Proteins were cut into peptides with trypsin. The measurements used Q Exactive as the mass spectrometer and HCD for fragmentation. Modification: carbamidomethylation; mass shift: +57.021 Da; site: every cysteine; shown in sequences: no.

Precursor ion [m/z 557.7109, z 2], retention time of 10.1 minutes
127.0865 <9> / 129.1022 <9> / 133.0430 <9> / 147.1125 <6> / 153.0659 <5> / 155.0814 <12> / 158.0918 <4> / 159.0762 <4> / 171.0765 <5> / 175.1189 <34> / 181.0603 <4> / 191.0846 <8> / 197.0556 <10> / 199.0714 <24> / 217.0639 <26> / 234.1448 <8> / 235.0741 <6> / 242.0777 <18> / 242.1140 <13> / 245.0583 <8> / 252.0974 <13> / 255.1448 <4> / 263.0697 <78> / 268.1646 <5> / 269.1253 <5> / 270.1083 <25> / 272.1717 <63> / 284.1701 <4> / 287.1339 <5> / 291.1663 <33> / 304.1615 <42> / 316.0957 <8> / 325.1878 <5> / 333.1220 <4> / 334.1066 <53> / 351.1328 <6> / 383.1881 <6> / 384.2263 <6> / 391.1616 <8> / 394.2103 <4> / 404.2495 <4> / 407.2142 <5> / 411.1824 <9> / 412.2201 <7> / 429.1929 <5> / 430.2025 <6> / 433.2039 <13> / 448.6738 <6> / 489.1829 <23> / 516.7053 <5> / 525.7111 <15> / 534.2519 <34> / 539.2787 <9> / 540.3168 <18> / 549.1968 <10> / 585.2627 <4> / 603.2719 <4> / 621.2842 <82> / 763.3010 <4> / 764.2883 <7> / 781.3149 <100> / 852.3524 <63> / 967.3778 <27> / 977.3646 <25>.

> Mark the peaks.
y1 +R (175.1189), y2 +E (304.1615), y3 +E (433.2039), y4 +T (534.2519), y5 +S (621.2842), y6 +C (781.3149), y6^2 (391.1616), y7 +A (852.3524), y8 +D (967.3778), b2 +M[Oxidation]D (263.0697), b3 +A (334.1066), y1-NH3 (158.0918), y2-NH3 (287.1339), y5-H2O (603.2719), y6-H2O (763.3010), y6-NH3 (764.2883), b2-CH4SO (199.0714), b2-H2O (245.0583), b3-CH4SO (270.1083), b3-H2O (316.0957), a2 (235.0741), parent-CH4SO^2 (525.7111), parent-NH3^2 (549.1968), immonium C(cam) (133.0430)

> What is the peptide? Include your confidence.
M[Oxidation]DACSTEER
Estimated confidence: high, 99%

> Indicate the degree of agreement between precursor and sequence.
A theoretical m/z of 557.7106 puts the error at +0.5 ppm.